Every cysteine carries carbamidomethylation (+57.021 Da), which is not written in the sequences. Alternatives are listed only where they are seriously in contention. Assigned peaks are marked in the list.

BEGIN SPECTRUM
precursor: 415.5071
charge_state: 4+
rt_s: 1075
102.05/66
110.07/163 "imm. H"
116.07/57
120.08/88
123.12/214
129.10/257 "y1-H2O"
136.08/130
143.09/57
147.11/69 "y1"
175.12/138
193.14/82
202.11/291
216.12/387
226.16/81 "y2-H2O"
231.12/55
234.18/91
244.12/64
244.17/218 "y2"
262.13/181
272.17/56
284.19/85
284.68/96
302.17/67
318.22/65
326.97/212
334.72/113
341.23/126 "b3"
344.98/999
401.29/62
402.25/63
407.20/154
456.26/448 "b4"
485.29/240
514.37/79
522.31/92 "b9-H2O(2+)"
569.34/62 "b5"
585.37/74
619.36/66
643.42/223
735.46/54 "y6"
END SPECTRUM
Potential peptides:
1. RALDLNLKHQILPK (highly likely, 90%)
Elemental formula: C75H131N23O19; Theoretical neutral mass: 1657.9992 Da; Precursor mass error: +0.1 ppm; Intensity explained: 26%; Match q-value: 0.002; Measured neutral mass: 1657.999 Da

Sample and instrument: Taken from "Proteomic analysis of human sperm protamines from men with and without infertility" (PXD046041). The sample was sourced from Homo sapiens. Cleaved with trypsin. Recorded on Orbitrap Fusion Lumos.